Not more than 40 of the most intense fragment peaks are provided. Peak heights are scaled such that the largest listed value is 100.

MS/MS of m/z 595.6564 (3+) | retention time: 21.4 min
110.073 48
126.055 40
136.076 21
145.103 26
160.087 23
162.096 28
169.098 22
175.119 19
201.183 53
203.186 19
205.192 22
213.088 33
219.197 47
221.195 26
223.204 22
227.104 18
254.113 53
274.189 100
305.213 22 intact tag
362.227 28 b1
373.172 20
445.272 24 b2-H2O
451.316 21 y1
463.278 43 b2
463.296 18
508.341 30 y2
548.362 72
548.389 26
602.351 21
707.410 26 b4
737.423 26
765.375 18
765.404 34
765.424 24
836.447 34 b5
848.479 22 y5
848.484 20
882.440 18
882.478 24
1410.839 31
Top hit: (itraq8)-GTPFETPDQGK(itraq8), 99%
Mods: an iTRAQ 8-plex tag on the N-terminus and an iTRAQ 8-plex tag on K11; Chemical formula: C65[13C]14H125N19[15N]2O25; Error: -5.2 ppm; Share of listed intensity explained: 20%; Backbone bonds with an ion: 7 of 10; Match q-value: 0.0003; Order not fixed by the main ion series: P3-F4, P7-Q9

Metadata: Species: Felis catus. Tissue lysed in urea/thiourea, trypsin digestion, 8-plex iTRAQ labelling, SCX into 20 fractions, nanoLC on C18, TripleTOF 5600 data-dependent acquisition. Experimental condition: time: 7 days post-infection. Protease: trypsin. The peptides were measured on TripleTOF 5600.